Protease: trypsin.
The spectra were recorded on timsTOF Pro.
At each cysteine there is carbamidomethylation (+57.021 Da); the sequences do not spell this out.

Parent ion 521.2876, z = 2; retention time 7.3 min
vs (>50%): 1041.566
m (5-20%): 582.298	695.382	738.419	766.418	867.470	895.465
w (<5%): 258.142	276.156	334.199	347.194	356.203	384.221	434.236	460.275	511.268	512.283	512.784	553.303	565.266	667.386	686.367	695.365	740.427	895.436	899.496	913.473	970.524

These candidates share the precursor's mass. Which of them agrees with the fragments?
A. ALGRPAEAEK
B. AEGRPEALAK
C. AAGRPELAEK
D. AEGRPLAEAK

AAGRPELAEK, labeled C. How many b and y ions match? 6 for A, 3 for B, 11 for C and 5 for D.

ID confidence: very strong, 99%
Fragment matches: 258.14 is y2-H2O, 276.16 is y2, 347.19 is y3, 356.20 is b4, 460.28 is y4, 512.28 is p-H2O^2+, 512.78 is p-NH3^2+, 565.27 is b6-NH3, 582.30 is b6, 667.39 is a7, 686.37 is y6, 695.38 is b7, 738.42 is a8, 766.42 is b8, 867.47 is a9, 895.47 is b9, 899.50 is y8, 970.52 is y9, 1041.57 is p